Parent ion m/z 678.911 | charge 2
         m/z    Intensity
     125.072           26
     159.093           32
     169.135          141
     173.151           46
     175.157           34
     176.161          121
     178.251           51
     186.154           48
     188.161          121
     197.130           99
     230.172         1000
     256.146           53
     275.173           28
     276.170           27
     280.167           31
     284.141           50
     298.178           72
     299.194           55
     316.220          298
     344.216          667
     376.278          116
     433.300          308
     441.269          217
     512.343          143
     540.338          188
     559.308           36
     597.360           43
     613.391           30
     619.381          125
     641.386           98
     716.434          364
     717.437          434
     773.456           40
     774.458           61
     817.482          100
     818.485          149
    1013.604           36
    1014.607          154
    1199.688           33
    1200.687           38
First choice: (+229.16)-NPVTPWGK(+229.16) 99%
Molecular formula: C58[13C]8H103N13[15N]2O15; Theoretical neutral mass: 1355.7967 Da; Share of listed intensity explained: 73%; Bonds covered: 7 of 7; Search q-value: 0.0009; Source protein: Large ribosomal subunit protein uL2 (rplB, B8G1W9); Neutral mass: 1355.807 Da
Assignments: 159.09 is imm(W); 169.14 is PV-CO internal; 197.13 is PV internal; 230.17 is tag ion; 256.15 is PW-CO internal; 280.17 is PVT-H2O internal; 284.14 is PW internal; 298.18 is PVT internal; 316.22 is a1+; 344.22 is b1+; 376.28 is y1+; 433.30 is y2+; 441.27 is b2+; 512.34 is a3+; 540.34 is b3+; 613.39 is a4+; 619.38 is y3+; 641.39 is b4+; 716.43 is y4+; 817.48 is y5+; 1013.60 is y7+

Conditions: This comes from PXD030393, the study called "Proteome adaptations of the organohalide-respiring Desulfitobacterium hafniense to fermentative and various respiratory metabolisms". The specimen is from Desulfitobacterium hafniense DCB-2. Conditions of this sample: strain: DCB-2; material: cells; extract: OFF-Gel peptide fraction; fraction: 12. Cleavage enzyme: trypsin. Tandem mass spectra were obtained on Orbitrap Fusion Lumos by means of HCD fragmentation.